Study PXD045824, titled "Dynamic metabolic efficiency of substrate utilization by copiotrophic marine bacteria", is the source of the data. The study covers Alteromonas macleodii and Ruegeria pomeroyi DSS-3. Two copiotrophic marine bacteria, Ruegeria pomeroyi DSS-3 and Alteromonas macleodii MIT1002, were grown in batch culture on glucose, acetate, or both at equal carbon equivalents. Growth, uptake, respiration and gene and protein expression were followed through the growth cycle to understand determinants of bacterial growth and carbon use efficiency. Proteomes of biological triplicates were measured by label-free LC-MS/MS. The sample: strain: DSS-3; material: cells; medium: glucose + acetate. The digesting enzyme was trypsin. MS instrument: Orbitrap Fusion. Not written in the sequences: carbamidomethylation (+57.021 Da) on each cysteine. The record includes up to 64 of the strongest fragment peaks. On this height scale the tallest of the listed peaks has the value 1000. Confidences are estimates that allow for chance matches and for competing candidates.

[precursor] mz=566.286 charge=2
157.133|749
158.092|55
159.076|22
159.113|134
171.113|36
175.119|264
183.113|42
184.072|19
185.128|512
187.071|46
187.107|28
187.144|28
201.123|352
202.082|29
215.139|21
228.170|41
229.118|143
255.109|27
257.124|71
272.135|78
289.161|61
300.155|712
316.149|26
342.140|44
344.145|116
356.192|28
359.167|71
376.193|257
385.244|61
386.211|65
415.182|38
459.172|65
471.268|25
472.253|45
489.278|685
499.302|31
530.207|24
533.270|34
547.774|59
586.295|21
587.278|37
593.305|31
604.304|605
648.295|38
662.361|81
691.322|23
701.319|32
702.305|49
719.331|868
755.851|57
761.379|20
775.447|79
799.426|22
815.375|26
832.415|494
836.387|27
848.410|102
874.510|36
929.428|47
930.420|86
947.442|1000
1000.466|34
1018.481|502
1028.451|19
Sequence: LADLDDLSNR (very strong, 99%)
Elemental formula: C46H78N14O19; Share of listed intensity explained: 86%; Cleavages seen: 9 of 9; Protein's organism: Ruegeria pomeroyi
Annotated peaks: y1+ = 175.119, y2+ = 289.161, y3+ = 376.193, y4+ = 489.278, y5+ = 604.304, y6+ = 719.331, y7+ = 832.415, y8+ = 947.442, y9+ = 1018.481, b2+ = 185.128, b3+ = 300.155, y1-NH3+ = 158.092, y2-NH3+ = 272.135, y3-NH3+ = 359.167, y4-H2O+ = 471.268, y4-NH3+ = 472.253, y5-H2O+ = 586.295, y5-NH3+ = 587.278, y6-H2O+ = 701.319, y6-NH3+ = 702.305, y8-H2O+ = 929.428, y8-NH3+ = 930.420, y9-H2O+ = 1000.466, a2+ = 157.133, internal AD-CO = 159.076, internal LS-H2O = 183.113, internal SN-H2O = 184.072, internal AD = 187.071, internal LS = 201.123, internal SN = 202.082, internal DL = 229.118, internal DLS = 316.149, internal DLD = 344.145, internal ADLD = 415.182, internal DLDD = 459.172